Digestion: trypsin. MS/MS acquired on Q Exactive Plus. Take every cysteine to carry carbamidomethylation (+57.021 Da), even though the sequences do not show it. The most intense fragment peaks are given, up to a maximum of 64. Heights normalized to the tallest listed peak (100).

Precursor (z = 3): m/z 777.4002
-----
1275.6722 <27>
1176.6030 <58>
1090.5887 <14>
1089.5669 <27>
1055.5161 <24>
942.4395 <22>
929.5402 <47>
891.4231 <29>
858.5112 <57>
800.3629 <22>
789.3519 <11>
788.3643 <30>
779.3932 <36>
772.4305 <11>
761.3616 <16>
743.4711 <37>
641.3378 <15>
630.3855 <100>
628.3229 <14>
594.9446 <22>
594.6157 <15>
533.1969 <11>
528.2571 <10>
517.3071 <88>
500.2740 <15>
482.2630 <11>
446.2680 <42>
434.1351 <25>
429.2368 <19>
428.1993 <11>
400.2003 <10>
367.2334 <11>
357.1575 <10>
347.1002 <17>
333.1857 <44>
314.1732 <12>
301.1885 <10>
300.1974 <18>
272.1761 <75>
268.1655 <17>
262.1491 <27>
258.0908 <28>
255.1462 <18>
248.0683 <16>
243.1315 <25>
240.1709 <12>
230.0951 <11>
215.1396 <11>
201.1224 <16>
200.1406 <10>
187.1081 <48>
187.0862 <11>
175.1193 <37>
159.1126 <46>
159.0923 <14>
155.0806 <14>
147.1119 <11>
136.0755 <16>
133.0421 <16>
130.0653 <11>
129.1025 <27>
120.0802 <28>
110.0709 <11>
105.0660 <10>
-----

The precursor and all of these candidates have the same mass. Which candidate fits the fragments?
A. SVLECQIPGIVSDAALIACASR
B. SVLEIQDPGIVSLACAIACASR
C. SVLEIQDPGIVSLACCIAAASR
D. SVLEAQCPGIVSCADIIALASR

It is D, SVLEAQCPGIVSCADIIALASR.

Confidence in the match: 0.99
Matched peaks:
| m/z | ion |
|---|---|
| 133.0421 | imm. C(cam) |
| 155.0806 | internal PG |
| 159.1126 | a2 |
| 175.1193 | y1 |
| 187.1081 | b2 |
| 215.1396 | internal LE-CO |
| 230.0951 | internal CP-CO |
| 243.1315 | internal LE |
| 248.0683 | internal SC |
| 258.0908 | internal CP |
| 262.1491 | y2 |
| 268.1655 | internal PGI |
| 300.1974 | b3 |
| 314.1732 | internal LEA |
| 333.1857 | y3 |
| 347.1002 | internal CAD |
| 367.2334 | internal PGIV |
| 428.1993 | internal CPGI |
| 429.2368 | b4 |
| 434.1351 | internal SCAD |
| 446.2680 | y4 |
| 482.2630 | b5-H2O |
| 500.2740 | b5 |
| 517.3071 | y5 |
| 628.3229 | b6 |
| 630.3855 | y6 |
| 743.4711 | y7 |
| 788.3643 | b7 |
| 858.5112 | y8 |
| 929.5402 | y9 |
| 942.4395 | b9 |
| 1055.5161 | b10 |
| 1089.5669 | y10 |
| 1176.6030 | y11 |
| 1275.6722 | y12 |